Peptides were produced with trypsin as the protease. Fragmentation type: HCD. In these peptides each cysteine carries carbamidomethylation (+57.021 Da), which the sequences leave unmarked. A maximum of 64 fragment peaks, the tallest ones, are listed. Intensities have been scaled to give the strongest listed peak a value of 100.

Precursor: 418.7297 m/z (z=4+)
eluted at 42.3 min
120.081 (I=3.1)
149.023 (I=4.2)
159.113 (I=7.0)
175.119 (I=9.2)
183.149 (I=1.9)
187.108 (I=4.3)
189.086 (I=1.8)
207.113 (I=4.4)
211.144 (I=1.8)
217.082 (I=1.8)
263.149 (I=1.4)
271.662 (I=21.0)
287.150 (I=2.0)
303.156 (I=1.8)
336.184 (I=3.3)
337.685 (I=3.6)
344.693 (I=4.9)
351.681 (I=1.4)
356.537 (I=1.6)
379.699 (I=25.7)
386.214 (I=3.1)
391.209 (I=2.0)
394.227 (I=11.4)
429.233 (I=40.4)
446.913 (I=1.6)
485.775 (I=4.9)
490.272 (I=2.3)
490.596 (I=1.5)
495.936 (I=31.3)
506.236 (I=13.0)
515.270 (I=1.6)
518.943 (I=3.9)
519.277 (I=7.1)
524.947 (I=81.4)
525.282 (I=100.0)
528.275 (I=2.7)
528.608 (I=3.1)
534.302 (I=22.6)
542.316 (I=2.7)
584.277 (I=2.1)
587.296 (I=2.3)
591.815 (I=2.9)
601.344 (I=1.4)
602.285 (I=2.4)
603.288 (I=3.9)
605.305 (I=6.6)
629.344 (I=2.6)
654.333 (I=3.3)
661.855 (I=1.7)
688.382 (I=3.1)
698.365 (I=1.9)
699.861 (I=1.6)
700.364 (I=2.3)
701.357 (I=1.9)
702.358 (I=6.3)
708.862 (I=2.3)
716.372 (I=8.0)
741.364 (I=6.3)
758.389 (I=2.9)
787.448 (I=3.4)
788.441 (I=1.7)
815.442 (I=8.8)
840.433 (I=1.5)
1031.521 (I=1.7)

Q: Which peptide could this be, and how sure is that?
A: VSFRDPLVSEGGPRR (0.99)

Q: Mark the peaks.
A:
y1+	175.119
y5+	542.316
y5++	271.662
y6++	336.184
y7+	758.389
y7++	379.699
y8++	429.233
y9++	485.775
y10++	534.302
y10+++	356.537
y11++	591.815
y12+++	446.913
y13+++	495.936
y14+++	524.947
b2+	187.108
b5+	605.305
b5++	303.156
b6+	702.358
b6++	351.681
b7+	815.442
y5-NH3++	263.149
y6-NH3+	654.333
y7-NH3+	741.364
y8-NH3+	840.433
b5-H2O+	587.296
a2+	159.113
a7+	787.448
int(PL-CO)	183.149
int(SE-CO)	189.086
int(PL)	211.144
int(SE)	217.082
int(SFR)	391.209
int(SFRD)	506.236
immonium F	120.081
y14+++ M+1	525.282

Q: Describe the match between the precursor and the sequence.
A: +2.7 ppm, based on a calculated m/z of 418.7286.